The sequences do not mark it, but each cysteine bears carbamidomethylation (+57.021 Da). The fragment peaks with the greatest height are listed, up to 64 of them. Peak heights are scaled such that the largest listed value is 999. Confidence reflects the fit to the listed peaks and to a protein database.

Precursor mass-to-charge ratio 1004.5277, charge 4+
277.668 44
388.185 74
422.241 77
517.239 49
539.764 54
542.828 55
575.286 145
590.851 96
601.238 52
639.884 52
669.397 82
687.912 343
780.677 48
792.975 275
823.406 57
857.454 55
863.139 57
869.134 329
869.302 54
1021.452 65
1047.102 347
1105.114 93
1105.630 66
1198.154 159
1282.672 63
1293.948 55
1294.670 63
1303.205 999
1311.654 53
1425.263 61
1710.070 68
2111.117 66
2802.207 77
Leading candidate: QYLEAFATATASGVPNGEDSPPQVPLPPPPPPPPRPVAR
Confidence: 60%
Measured neutral mass: 4014.082 Da
Matched peaks: {"590.851": "y11²⁺", "687.912": "y13²⁺", "792.975": "y15²⁺", "669.397": "y19³⁺", "1047.102": "y20²⁺", "1303.205": "y25²⁺", "869.134": "y25³⁺", "823.406": "b7", "1294.670": "y25-NH3²⁺", "388.185": "b3-NH3", "517.239": "b4-NH3", "422.241": "int. PPQV"}

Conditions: The sample analysed here came from Homo sapiens. Conditions of this sample: treatment: SP1 motif DNA; method: label-free; reduction/alkylation: TCEP and MMTS. Proteins were subjected to digestion with trypsin. Ions fragmented via HCD.